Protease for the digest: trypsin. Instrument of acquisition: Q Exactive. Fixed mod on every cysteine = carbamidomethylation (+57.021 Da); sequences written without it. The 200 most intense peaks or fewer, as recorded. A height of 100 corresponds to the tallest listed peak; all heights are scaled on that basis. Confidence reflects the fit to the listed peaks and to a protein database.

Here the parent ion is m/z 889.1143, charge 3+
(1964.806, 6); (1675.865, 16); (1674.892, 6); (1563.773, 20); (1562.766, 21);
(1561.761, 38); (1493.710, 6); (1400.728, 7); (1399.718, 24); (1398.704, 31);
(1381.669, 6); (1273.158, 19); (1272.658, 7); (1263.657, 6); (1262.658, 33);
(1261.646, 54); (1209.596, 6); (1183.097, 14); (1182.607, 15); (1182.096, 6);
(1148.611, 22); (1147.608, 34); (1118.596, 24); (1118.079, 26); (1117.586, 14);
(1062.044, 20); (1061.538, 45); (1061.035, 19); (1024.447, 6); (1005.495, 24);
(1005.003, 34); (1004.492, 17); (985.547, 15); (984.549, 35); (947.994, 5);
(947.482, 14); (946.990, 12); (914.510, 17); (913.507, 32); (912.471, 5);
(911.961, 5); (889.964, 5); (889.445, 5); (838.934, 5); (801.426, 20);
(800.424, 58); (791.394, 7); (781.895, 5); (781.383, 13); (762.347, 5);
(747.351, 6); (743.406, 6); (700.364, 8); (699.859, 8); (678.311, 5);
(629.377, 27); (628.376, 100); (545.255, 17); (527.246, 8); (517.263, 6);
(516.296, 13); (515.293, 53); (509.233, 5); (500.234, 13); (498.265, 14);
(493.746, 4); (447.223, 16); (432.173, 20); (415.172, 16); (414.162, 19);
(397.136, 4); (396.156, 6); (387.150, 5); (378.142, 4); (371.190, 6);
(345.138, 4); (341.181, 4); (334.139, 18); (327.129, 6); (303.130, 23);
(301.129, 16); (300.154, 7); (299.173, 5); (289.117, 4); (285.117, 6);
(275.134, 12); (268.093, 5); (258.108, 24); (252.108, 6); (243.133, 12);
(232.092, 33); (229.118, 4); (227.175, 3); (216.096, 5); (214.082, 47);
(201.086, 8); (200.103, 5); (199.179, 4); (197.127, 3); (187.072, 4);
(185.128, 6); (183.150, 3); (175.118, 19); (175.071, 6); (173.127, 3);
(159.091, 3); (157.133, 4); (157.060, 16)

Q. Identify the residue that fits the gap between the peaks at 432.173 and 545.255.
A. With a residue mass of 113.084, leucine or isoleucine (L/I) matches the gap of 113.082.

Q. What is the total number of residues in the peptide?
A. It contains 25 residues.

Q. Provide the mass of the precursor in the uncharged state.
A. 2664.321 Da, where the mass equals 3 times (m/z − 1.00728).

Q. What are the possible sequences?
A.
1) SSGAELLDAFIYHNYAIGDLPGSVR, 0.99

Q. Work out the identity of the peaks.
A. 175.118 is y(1); 515.293 is y(5); 628.376 is y(6); 743.406 is y(7); 800.424 is y(8); 913.507 is y(9); 984.549 is y(10); 1147.608 is y(11); 1261.646 is y(12); 1398.704 is y(13); 699.859 is y(13)++; 1561.761 is y(14); 781.383 is y(14)++; 946.990 is y(17)++; 1004.492 is y(18)++; 1061.035 is y(19)++; 1117.586 is y(20)++; 1182.096 is y(21)++; 175.071 is b(2); 232.092 is b(3); 303.130 is b(4); 432.173 is b(5); 545.255 is b(6); 498.265 is y(5)-NH3; 1381.669 is y(13)-NH3; 157.060 is b(2)-H2O; 214.082 is b(3)-H2O; 285.117 is b(4)-H2O; 414.162 is b(5)-H2O; 527.246 is b(6)-H2O; 275.134 is a(4); 517.263 is a(6); 157.133 is int(AI-CO); 185.128 is int(AI); 187.072 is int(DA); 199.179 is int(LL-CO); 201.086 is int(AE); 216.096 is int(SGA); 227.175 is int(LL); 229.118 is int(LD); 243.133 is int(EL); 252.108 is int(HN); 258.108 is int(GAE); 300.154 is int(LDA); 301.129 is int(YH); 334.139 is int(DAF); 341.181 is int(PGSV); 345.138 is int(SGAE); 371.190 is int(GAEL); 415.172 is int(YHN); 447.223 is int(LDAF); 516.296 is y(5) iso1; 629.377 is y(6) iso1; 700.364 is y(13)++ iso1; 801.426 is y(8) iso1; 914.510 is y(9) iso1; 985.547 is y(10) iso1; 1061.538 is y(19)++ iso1; 1062.044 is y(19)++ iso2; 1118.079 is y(20)++ iso1; 1148.611 is y(11) iso1; 1262.658 is y(12) iso1; 1263.657 is y(12) iso2; 1399.718 is y(13) iso1; 1400.728 is y(13) iso2; 1562.766 is y(14) iso1; 1563.773 is y(14) iso2

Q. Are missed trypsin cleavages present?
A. No, none.

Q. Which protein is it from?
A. DUF1302 domain-containing protein (PA3923, Q9HX90), residues 139 to 163.